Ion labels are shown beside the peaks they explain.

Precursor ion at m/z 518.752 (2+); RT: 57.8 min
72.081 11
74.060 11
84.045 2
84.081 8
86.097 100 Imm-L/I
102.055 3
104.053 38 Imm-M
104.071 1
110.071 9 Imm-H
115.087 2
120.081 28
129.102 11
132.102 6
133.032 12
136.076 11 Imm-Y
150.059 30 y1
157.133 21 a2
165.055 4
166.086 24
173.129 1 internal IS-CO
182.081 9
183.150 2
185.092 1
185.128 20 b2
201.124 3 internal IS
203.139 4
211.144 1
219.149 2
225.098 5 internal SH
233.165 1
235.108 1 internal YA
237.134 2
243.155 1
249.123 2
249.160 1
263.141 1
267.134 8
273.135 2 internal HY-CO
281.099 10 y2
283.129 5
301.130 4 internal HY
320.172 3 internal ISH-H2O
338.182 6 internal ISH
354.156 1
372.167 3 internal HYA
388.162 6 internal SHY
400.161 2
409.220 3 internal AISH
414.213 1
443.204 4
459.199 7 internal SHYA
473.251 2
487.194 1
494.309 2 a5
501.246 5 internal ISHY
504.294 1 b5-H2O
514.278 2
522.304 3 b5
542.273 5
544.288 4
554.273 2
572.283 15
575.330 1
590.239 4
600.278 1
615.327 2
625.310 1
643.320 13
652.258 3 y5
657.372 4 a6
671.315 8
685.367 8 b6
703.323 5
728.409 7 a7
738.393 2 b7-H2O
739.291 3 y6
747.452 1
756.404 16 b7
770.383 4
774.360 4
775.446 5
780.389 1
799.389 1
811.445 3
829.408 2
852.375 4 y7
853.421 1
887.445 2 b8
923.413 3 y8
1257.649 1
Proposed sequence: LAISHYAMM
Probability correct: 99%
Formula: C46H73N11O12S2 | Theoretical neutral mass: 1035.4882 Da | Backbone bonds with an ion: 8 of 8 | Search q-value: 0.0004 | Protein match: Tyrosine-protein kinase JAK1 (JAK1, P23458) | Protein positions: 195-203 | Species: Homo sapiens | Neutral mass: 1035.489 Da

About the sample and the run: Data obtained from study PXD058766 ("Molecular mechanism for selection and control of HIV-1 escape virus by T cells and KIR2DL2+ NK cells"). Species in the dataset: Homo sapiens and Human immunodeficiency virus 1. Conditions of this sample: strain: CD4.221-C*12:02; material: B lymphoblastoid cells; treatment: HIV-1 NL4-3 PolV472A infection; genotype: virus Pol V472A mutant; time: 3 days post infection; extract: HLA class I peptides (W6/32 immunoprecipitation); fraction: even fraction pool. The analysis was done without digesting the sample with a protease. The measurements were made on Q Exactive HF.